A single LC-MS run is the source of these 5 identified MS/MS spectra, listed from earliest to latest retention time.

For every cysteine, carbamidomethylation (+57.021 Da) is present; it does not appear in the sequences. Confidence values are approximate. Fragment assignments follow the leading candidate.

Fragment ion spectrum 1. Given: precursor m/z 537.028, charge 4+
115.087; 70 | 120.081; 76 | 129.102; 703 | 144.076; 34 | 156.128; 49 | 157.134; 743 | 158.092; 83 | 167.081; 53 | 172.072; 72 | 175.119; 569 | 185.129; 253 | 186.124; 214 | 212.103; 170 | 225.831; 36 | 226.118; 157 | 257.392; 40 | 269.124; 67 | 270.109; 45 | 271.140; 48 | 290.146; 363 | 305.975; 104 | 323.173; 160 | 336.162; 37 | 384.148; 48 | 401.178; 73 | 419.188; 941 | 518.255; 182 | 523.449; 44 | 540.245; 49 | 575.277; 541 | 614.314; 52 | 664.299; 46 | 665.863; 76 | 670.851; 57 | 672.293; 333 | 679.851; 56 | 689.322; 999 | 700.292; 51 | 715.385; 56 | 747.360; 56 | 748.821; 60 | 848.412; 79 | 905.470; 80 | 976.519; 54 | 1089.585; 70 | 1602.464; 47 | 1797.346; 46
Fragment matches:
- 175.119: y1
- 290.146: y2
- 419.188: y3
- 518.255: y4
- 575.277: y5
- 689.322: y6
- 185.129: b2
- 747.360: b7
- 848.412: b8
- 976.519: b9
- 1089.585: b10
- 158.092: y1-NH3
- 401.178: y3-H2O
- 672.293: y6-NH3
- 336.162: y6-H2O 2+
- 670.851: b13-NH3 2+
- 157.134: a2
- 144.076: NG-CO internal
- 172.072: NG internal
- 186.124: GK internal
- 212.103: PN internal
- 269.124: PNG internal
- 271.140: NGV internal
- 120.081: imm F
Assignment: ALGKDDFTKIPNGVNGVEDR
Match confidence: confident, 99%

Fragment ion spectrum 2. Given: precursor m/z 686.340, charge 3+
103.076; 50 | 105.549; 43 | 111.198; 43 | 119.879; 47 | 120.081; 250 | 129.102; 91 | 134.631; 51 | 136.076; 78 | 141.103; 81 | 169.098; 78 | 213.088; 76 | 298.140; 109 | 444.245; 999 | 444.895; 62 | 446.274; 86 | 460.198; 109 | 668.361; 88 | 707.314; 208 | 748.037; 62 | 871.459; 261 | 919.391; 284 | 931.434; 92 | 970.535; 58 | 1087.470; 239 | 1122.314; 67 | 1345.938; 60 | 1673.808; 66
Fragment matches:
- 707.314: y6
- 919.391: y8
- 460.198: y8 2+
- 1087.470: y10
- 446.274: b4
- 871.459: b9
- 970.535: b10
- 169.098: b2-NH3
- 213.088: PD internal
- 120.081: imm F
Assignment: KGFIGPGVDVPAPDMNTGER
Match confidence: probable, 90%

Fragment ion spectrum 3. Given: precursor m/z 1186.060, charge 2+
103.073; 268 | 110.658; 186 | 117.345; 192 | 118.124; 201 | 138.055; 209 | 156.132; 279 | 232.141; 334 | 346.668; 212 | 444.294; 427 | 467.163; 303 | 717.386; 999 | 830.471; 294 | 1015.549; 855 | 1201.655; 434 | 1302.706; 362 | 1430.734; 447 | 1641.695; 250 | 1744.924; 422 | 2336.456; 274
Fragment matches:
- 232.141: y2
- 444.294: y4
- 717.386: y7
- 830.471: y8
- 1015.549: y10
- 1201.655: y12
- 1302.706: y13
- 1744.924: y18
- 467.163: b4
Assignment: TM[Oxidation]M[Oxidation]ACGGSIQTSVNALSADVLGR
Match confidence: probable, 90%

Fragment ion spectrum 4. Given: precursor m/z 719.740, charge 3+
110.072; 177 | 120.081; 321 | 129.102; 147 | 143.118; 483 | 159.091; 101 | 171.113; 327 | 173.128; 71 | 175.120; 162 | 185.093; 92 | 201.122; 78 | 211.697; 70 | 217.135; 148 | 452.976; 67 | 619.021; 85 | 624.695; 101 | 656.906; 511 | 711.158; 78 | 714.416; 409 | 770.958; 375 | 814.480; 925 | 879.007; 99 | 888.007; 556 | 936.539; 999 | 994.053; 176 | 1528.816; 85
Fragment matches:
- 175.120: y1
- 656.906: y12 2+
- 714.416: y13 2+
- 770.958: y14 2+
- 814.480: y15 2+
- 888.007: y16 2+
- 936.539: y17 2+
- 624.695: y17 3+
- 994.053: y18 2+
- 171.113: b2
- 879.007: y16-H2O 2+
- 143.118: a2
- 173.128: SL-CO internal
- 201.122: SL internal
- 120.081: imm F
Assignment: GIDPFSLDALSKEGIVALRR
Match confidence: probable, 90%

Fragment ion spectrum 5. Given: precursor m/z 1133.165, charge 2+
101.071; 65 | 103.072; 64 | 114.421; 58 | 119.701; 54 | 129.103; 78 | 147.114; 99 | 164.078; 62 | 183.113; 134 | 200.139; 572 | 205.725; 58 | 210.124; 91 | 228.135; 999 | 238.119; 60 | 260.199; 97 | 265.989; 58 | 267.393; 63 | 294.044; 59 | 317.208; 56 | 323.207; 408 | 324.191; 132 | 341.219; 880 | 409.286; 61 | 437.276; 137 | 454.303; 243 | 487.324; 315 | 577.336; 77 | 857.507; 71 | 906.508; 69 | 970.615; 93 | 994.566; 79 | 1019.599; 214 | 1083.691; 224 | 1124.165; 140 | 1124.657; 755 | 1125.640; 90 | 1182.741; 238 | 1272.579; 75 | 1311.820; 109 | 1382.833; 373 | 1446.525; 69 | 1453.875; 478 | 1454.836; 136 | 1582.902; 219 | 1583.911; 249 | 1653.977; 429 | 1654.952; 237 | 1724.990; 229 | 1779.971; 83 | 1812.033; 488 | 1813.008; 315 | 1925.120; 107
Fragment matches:
- 147.114: y1
- 260.199: y2
- 487.324: y4
- 857.507: y7
- 970.615: y8
- 1083.691: y9
- 1182.741: y10
- 1311.820: y11
- 1382.833: y12
- 1453.875: y13
- 1582.902: y14
- 1653.977: y15
- 1724.990: y16
- 1812.033: y17
- 906.508: y17 2+
- 1925.120: y18
- 1019.599: y19 2+
- 228.135: b2
- 341.219: b3
- 454.303: b4
- 129.103: y1-H2O
- 210.124: b2-H2O
- 323.207: b3-H2O
- 324.191: b3-NH3
- 437.276: b4-NH3
- 994.566: b19-H2O 2+
- 101.071: a1
- 200.139: a2
- 1124.165: parent-H2O 2+
- 1124.657: parent-NH3 2+
- 1583.911: y14 M+1
Assignment: QVLLSAAEAAEVILRVDNIIK
Match confidence: confident, 99%

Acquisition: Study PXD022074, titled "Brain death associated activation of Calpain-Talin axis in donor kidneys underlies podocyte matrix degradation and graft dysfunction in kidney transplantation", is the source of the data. The sample originates from Homo sapiens. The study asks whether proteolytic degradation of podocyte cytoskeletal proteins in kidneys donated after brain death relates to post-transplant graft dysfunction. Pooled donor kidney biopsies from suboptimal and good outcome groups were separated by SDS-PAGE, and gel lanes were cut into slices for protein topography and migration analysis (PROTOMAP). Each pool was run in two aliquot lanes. Experimental condition: run type: fraction series; material: kidney cortex biopsy, pooled; fraction: gel slice 12. Cleaved with trypsin. The spectra were recorded on Q Exactive HF.